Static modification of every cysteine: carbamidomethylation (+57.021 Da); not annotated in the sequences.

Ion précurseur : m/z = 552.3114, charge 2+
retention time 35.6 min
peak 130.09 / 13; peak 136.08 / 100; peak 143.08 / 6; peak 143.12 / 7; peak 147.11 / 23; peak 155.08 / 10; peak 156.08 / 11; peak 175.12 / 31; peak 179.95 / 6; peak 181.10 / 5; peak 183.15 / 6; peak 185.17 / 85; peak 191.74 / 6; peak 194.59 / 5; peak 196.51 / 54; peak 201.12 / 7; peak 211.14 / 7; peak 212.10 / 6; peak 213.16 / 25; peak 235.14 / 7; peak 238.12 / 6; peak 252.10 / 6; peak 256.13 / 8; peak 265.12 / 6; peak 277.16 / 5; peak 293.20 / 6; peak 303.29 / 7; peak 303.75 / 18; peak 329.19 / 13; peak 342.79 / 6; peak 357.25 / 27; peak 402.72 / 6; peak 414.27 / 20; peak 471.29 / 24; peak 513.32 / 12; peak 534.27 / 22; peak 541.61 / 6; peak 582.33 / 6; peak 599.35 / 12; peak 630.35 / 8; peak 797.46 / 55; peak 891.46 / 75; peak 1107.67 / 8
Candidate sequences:
* LVYEQGGPLK, probability 0.99
Modified residues: none
Chemical formula: C51H82N12O15
Calculated mass: 1102.6023 Da
Precursor error: +5.4 ppm
Explained intensity: 56%
Backbone bonds with an ion: 6 of 9
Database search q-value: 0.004
What each peak is:
147.11 y1+
357.25 y3+
414.27 y4+
471.29 y5+
599.35 y6+
891.46 y8+
213.16 b2+
130.09 y1-NH3+
582.33 y6-NH3+
185.17 a2+
155.08 GP internal
183.15 PL-CO internal
211.14 PL internal
212.10 GGP internal
136.08 imm(Y)

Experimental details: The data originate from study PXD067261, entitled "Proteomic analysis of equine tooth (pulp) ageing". Sample origin: Equus caballus. Sample conditions: material: dental pulp of cheek tooth; extract: guanidine hydrochloride extract. For digestion, trypsin was used. What were the spectra measured on? Q Exactive HF.